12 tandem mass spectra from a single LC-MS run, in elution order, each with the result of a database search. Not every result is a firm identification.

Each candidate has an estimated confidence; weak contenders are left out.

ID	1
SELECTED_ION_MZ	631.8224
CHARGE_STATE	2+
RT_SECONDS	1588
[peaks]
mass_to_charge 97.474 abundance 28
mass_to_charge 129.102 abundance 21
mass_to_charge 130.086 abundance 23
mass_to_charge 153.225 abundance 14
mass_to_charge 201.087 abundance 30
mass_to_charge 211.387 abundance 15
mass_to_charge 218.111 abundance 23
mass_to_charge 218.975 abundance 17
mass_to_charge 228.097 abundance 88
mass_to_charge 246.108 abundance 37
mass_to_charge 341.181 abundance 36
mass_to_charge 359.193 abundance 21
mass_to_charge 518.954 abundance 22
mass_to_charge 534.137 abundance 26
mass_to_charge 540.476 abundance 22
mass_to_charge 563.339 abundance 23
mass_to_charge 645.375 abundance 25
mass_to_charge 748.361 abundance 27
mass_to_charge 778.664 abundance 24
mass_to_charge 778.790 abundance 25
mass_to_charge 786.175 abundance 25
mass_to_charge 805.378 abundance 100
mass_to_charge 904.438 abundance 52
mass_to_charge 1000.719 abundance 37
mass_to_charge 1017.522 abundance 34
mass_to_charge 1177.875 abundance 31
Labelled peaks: -
Best match: none found
Neutral mass: 1261.630 Da

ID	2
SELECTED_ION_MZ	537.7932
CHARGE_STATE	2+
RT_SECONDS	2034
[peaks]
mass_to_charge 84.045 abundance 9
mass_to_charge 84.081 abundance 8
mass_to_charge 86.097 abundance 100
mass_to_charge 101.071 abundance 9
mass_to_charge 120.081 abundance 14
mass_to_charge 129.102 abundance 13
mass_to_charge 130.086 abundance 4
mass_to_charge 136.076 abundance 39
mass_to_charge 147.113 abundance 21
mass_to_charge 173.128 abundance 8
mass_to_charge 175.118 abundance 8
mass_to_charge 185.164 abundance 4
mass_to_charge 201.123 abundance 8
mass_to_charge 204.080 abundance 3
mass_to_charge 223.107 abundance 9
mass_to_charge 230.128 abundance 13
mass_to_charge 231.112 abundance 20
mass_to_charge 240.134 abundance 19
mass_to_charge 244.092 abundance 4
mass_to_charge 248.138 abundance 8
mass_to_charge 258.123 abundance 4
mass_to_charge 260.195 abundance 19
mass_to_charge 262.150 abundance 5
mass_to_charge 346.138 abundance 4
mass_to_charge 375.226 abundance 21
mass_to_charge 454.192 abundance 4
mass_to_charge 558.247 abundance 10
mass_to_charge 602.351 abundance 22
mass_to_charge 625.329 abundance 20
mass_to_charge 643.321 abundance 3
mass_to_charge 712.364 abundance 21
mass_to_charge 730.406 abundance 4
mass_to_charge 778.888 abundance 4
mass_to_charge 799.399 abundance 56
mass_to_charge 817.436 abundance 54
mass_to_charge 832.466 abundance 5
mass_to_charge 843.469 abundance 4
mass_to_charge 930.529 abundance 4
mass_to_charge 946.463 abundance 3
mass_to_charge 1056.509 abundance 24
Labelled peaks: y1 at 147.11; y2 at 260.20; y3 at 375.23; y5 at 602.35; y6 at 730.41; y7 at 817.44; y8 at 930.53; y1-H2O at 129.10; y1-NH3 at 130.09; b3-H2O at 240.13; int. SL-CO at 173.13; int. SL at 201.12; imm. Q-NH3 at 84.05; imm. K-NH3 at 84.08; imm. L/I at 86.10; imm. Q at 101.07
Best match: GSLSQNIDIK (confidence 0.99)
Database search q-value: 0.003
From protein: Uncharacterized protein (GSPATT00013286001, A0D453)
Neutral mass: 1073.572 Da

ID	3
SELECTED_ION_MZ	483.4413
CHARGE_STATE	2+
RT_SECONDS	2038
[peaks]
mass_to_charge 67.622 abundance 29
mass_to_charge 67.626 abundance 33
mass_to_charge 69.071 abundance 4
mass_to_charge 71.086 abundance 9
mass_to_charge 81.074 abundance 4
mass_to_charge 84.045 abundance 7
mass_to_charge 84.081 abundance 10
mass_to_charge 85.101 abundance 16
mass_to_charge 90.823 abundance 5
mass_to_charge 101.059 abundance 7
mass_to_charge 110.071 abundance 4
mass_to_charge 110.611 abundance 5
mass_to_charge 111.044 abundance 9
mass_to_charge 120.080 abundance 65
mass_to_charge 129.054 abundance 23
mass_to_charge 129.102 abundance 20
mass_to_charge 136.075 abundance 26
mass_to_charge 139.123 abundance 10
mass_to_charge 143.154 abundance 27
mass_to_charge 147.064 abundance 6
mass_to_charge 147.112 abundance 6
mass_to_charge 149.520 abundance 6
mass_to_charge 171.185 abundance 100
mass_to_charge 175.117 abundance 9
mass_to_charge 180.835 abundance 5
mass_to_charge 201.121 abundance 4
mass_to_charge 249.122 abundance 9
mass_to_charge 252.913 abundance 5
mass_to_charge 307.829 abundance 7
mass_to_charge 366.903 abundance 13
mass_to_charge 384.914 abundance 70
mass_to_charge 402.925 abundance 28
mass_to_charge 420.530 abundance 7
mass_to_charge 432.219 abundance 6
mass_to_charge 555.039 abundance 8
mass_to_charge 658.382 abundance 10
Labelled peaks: -
Best match: no peptide assigned
Neutral mass: 964.868 Da

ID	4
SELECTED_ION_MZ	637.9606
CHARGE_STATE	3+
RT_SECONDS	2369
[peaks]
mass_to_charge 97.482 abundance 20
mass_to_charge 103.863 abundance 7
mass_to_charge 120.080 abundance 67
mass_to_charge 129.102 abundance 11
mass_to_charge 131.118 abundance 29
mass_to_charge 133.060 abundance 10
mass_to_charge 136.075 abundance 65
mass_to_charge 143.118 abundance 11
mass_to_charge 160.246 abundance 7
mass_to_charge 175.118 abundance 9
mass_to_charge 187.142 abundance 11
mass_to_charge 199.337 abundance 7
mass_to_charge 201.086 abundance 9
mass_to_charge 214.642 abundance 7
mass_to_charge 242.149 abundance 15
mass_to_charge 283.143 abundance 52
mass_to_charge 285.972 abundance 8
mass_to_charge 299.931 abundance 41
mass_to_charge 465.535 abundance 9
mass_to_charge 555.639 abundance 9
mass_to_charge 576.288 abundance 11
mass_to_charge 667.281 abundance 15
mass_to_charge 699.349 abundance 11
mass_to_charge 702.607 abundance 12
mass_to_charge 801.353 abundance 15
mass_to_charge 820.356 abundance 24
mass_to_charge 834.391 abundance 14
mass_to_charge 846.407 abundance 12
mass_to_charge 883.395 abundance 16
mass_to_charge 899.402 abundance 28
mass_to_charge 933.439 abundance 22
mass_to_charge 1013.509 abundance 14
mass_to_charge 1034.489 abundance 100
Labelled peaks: -
Best match: no reliable match
Neutral mass: 1910.860 Da

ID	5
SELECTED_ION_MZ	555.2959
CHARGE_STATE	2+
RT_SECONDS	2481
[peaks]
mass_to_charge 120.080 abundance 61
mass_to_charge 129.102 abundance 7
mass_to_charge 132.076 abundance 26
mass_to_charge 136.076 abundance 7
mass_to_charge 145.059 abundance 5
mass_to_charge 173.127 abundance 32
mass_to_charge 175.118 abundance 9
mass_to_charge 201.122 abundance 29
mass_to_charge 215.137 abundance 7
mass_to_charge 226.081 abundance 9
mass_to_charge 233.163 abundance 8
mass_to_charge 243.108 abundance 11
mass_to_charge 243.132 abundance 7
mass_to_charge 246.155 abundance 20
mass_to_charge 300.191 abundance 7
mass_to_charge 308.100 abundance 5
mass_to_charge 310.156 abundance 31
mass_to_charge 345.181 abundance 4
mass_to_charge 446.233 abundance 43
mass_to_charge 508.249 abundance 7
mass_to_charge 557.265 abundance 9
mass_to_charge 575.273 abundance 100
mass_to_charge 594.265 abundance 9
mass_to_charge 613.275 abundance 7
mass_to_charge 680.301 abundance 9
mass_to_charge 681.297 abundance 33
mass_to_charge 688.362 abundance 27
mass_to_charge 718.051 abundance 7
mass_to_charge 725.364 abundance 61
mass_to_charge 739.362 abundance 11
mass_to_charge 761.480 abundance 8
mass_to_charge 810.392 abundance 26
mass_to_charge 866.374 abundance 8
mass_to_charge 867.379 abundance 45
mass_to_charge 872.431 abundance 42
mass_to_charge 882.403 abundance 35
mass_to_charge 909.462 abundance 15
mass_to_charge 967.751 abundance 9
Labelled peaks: y6 at 739.36; y7 at 810.39; y8 at 909.46; b2 at 201.12; b3 at 300.19; y1-H2O at 129.10; y8-H2O^2+ at 446.23; a2 at 173.13; imm. Y at 136.08
Best match: SLVASYINDK (confidence 0.65); alternatively other (confidence 0.35)
Neutral mass: 1108.577 Da

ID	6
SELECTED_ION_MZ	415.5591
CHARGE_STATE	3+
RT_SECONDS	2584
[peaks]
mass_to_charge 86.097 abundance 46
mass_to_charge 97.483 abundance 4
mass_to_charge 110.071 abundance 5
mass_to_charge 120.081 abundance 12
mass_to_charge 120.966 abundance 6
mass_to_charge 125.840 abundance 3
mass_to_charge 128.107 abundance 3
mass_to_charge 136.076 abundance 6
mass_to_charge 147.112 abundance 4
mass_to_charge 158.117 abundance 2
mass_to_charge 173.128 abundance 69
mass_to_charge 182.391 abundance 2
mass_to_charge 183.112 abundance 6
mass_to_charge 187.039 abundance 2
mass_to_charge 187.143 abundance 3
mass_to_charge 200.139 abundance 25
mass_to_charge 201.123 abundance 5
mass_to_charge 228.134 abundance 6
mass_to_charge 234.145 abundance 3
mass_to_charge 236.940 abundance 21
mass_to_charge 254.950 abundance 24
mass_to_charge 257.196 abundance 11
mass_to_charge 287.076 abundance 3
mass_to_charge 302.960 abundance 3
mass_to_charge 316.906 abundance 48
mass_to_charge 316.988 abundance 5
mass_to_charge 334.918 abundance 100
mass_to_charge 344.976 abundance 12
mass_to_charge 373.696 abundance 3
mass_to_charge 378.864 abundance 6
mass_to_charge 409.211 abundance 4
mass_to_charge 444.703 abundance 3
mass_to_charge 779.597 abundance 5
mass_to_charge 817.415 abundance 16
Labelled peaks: y1 at 147.11; y2 at 234.15; y6^2+ at 373.70; y7 at 817.42; y7^2+ at 409.21; b2 at 201.12; b2-H2O at 183.11; a2 at 173.13; imm. L/I at 86.10; imm. H at 110.07; imm. F at 120.08
Best match: SINIAHDFISK (confidence 0.65); alternatively other (confidence 0.35)
Neutral mass: 1243.655 Da

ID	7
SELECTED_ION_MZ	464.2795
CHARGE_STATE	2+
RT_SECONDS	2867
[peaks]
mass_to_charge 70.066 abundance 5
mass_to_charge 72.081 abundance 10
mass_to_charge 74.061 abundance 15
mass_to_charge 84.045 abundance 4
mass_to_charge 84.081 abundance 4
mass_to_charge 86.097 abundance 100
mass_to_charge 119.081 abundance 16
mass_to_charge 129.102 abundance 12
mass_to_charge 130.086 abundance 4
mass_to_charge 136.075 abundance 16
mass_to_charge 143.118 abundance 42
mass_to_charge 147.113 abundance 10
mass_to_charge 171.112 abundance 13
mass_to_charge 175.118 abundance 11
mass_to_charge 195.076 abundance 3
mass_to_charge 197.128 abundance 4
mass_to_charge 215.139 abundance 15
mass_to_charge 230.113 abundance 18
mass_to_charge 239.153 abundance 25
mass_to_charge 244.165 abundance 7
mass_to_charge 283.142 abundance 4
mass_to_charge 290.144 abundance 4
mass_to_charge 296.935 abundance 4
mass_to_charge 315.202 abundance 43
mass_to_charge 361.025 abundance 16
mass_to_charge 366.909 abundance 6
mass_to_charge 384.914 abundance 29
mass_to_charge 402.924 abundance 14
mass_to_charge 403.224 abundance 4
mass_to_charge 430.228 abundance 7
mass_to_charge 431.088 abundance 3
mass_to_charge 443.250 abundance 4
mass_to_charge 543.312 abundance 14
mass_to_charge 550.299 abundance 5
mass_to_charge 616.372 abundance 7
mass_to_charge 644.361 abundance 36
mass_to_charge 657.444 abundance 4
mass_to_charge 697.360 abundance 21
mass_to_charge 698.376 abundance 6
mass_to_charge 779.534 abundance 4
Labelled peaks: y1 at 147.11; y3 at 315.20; y4 at 430.23; y5 at 543.31; y6 at 644.36; b2 at 171.11; y1-H2O at 129.10; y1-NH3 at 130.09; a2 at 143.12; int. LT-H2O at 197.13; int. LT at 215.14; int. LTID at 443.25; imm. P at 70.07; imm. T at 74.06; imm. K-NH3 at 84.08; imm. L/I at 86.10
Best match: GLLTIDPAK (confidence 0.98)
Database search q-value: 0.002
Neutral mass: 926.544 Da

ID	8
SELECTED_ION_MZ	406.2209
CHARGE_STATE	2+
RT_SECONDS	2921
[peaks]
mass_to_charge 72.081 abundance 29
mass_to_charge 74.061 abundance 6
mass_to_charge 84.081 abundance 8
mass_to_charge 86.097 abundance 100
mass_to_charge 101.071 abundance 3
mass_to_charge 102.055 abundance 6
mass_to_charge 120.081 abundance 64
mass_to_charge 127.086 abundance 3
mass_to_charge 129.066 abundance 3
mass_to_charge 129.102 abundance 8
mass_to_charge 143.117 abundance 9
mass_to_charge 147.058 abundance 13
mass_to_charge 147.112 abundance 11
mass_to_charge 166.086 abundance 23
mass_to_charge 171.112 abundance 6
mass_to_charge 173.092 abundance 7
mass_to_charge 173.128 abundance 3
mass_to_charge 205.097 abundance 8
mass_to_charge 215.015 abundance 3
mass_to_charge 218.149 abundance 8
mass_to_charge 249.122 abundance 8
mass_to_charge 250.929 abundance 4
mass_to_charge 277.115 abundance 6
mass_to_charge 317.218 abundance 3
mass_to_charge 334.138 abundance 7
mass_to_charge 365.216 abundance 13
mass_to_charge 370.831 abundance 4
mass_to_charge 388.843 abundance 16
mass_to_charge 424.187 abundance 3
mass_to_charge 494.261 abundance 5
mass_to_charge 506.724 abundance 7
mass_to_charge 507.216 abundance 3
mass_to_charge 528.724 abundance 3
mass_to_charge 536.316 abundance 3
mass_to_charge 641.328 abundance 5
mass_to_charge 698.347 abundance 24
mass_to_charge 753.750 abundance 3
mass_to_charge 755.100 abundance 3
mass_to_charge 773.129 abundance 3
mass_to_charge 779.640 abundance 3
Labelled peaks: y1 at 147.11; y2 at 218.15; y3 at 365.22; y4 at 494.26; y5 at 641.33; y6 at 698.35; b2 at 171.11; y1-H2O at 129.10; a2 at 143.12; int. GF at 205.10; int. FE-CO at 249.12; int. FE at 277.12; int. GFE at 334.14; int. FEF at 424.19; imm. K-NH3 at 84.08; imm. L/I at 86.10; imm. E at 102.06; imm. F at 120.08
Best match: LGFEFAK (confidence 0.95)
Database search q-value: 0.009
Neutral mass: 810.427 Da

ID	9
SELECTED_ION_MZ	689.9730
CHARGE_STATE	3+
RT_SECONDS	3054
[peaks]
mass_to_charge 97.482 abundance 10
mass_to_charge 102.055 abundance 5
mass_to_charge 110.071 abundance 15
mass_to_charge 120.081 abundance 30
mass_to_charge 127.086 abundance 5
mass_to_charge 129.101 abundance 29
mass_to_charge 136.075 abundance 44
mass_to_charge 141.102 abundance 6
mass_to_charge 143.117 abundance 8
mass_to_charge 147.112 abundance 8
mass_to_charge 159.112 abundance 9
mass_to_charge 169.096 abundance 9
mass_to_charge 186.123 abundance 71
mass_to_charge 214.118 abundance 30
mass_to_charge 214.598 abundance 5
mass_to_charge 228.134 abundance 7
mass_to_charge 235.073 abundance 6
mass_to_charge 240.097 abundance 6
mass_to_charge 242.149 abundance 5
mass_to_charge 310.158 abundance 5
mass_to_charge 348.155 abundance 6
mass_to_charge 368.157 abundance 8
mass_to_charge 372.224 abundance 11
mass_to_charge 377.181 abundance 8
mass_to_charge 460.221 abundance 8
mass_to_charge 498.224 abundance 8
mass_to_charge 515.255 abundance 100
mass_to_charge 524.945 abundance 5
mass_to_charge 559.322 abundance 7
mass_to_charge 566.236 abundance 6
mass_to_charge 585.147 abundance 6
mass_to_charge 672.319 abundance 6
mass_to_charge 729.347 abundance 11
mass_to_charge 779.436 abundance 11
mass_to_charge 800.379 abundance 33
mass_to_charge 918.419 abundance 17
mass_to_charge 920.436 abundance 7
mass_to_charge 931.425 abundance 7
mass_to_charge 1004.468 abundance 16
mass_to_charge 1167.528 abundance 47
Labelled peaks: -
Best match: unidentified
Neutral mass: 2066.897 Da

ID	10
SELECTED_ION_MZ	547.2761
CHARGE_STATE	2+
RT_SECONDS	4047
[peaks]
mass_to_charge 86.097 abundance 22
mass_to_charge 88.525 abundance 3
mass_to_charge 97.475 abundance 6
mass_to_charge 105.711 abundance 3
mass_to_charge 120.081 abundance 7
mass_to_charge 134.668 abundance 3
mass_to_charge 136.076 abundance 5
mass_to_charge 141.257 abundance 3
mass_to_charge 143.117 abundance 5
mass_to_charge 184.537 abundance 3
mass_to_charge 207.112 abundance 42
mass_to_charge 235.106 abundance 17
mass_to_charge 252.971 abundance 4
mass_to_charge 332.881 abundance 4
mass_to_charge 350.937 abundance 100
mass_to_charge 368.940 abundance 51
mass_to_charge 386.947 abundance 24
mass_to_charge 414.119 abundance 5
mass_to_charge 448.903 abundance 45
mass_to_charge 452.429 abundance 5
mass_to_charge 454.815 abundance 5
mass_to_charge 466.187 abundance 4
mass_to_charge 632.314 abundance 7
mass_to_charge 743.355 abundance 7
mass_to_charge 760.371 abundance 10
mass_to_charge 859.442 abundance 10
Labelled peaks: y4 at 632.31; y5 at 760.37; y6 at 859.44; b2 at 235.11; y5-NH3 at 743.36; a2 at 207.11; imm. F at 120.08; imm. Y at 136.08
Best match: SFVQFYFR (confidence 0.60); alternatively other (confidence 0.40)
Neutral mass: 1092.538 Da

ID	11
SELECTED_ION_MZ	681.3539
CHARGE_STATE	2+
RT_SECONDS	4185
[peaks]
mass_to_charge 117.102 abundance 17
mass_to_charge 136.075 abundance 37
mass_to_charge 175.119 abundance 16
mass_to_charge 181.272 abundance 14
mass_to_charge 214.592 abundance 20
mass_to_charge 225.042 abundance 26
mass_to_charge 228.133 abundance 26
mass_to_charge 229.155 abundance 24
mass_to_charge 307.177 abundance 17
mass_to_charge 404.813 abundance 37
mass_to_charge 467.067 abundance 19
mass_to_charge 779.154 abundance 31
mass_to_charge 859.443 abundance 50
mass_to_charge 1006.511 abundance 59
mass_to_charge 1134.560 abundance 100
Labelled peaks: y1 at 175.12; y6 at 859.44; y7 at 1006.51; y8 at 1134.56; b2 at 228.13; imm. Y at 136.08
Best match: VQQFFVQYFR (confidence 0.90)
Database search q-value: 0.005
From protein: Exportin-1 C-terminal domain-containing protein (GSPATT00013367001, A0D4D4)
Neutral mass: 1360.693 Da

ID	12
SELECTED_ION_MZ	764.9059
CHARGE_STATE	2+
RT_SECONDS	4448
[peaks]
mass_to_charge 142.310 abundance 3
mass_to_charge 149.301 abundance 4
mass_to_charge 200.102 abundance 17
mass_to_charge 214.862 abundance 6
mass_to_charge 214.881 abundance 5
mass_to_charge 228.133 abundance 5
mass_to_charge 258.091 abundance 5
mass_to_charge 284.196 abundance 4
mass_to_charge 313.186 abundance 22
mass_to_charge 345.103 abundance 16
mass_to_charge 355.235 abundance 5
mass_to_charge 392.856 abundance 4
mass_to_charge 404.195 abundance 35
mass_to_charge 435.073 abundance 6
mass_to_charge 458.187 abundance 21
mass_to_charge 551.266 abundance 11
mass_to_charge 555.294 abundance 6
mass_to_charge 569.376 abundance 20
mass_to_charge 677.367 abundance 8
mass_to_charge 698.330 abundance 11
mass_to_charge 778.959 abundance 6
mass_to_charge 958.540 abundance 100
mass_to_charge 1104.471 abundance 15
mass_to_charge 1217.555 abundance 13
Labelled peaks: y6 at 677.37; y9 at 958.54; b2 at 228.13; b4 at 458.19; int. NDD at 345.10; int. PAIC(+57.02)I at 555.29
Best match: LNDDIPAIC(+57.02)ILSGK (confidence 0.70); alternatively LNDDLPALC(+57.02)ILSGK (confidence 0.20); alternatively other (confidence 0.10)
The I/L forms fit the peaks equally well.
Neutral mass: 1527.797 Da
Probably co-isolated: AAGLIGDAYFFPC(+57.02)K, 2+, precursor 765.38. Ions: b3 at 200.10; b4 at 313.19; y3 at 404.20; y4 at 551.27; y5 at 698.33

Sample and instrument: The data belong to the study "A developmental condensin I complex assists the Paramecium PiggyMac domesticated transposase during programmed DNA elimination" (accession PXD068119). Material from Paramecium tetraurelia was analysed. Digestion of the proteins employed trypsin. Which instrument? timsTOF Pro 2.